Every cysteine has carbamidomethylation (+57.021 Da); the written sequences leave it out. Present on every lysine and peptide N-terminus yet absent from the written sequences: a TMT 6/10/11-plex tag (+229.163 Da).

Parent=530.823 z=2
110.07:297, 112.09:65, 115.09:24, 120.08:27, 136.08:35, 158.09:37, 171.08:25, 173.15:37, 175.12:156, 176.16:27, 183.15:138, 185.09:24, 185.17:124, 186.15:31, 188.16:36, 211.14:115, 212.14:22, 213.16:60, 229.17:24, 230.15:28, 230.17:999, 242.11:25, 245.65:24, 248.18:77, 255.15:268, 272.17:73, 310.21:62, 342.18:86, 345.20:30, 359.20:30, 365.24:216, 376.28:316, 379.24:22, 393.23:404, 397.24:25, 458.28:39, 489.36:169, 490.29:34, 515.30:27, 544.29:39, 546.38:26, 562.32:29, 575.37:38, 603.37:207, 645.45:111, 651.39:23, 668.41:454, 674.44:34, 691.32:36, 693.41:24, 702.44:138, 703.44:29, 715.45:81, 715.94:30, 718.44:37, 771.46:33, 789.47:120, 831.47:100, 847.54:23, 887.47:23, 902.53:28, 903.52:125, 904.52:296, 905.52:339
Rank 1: YPIVSPR [confident]
Modifications: only the fixed ones; Elemental formula: C47[13C]4H82N11[15N]O12; Calculated mass: 1059.6280 Da; Explained intensity: 54%; Bond coverage: 6 of 6; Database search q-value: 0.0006; Protein: Aggrecan core protein (ACAN, P16112); Location: 536-542; Taxon: Homo sapiens
Explained peaks:
110.07:297 <?>, 112.09:65 <R-NH3 immonium>, 115.09:24 <?>, 120.08:27 <?>, 136.08:35 <Y immonium>, 158.09:37 <y1-NH3>, 171.08:25 <?>, 173.15:37 <?>, 175.12:156 <y1>, 176.16:27 <?>, 183.15:138 <?>, 185.09:24 <?>, 185.17:124 <?>, 186.15:31 <?>, 188.16:36 <?>, 211.14:115 <?>, 212.14:22 <?>, 213.16:60 <?>, 229.17:24 <?>, 230.15:28 <?>, 230.17:999 <cleaved tag>, 242.11:25 <?>, 245.65:24 <?>, 248.18:77 <?>, 255.15:268 <y2-NH3>, 272.17:73 <y2>, 310.21:62 <PIV internal>, 342.18:86 <y3-NH3>, 345.20:30 <?>, 359.20:30 <y3>, 365.24:216 <a1>, 376.28:316 <?>, 379.24:22 <?>, 393.23:404 <b1>, 397.24:25 <PIVS internal>, 458.28:39 <y4>, 489.36:169 <?>, 490.29:34 <b2>, 515.30:27 <?>, 544.29:39 <?>, 546.38:26 <?>, 562.32:29 <?>, 575.37:38 <a3>, 603.37:207 <b3>, 645.45:111 <?>, 651.39:23 <y6-NH3>, 668.41:454 <y6>, 674.44:34 <a4>, 691.32:36 <?>, 693.41:24 <?>, 702.44:138 <b4>, 703.44:29 <?>, 715.45:81 <?>, 715.94:30 <?>, 718.44:37 <?>, 771.46:33 <b5-H2O>, 789.47:120 <b5>, 831.47:100 <?>, 847.54:23 <?>, 887.47:23 <?>, 902.53:28 <?>, 903.52:125 <?>, 904.52:296 <?>, 905.52:339 <?>

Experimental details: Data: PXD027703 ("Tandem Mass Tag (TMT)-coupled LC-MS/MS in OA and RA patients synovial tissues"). Material from Homo sapiens was analysed. Peptides were produced with trypsin as the protease. How were the spectra acquired? On Q Exactive, using HCD.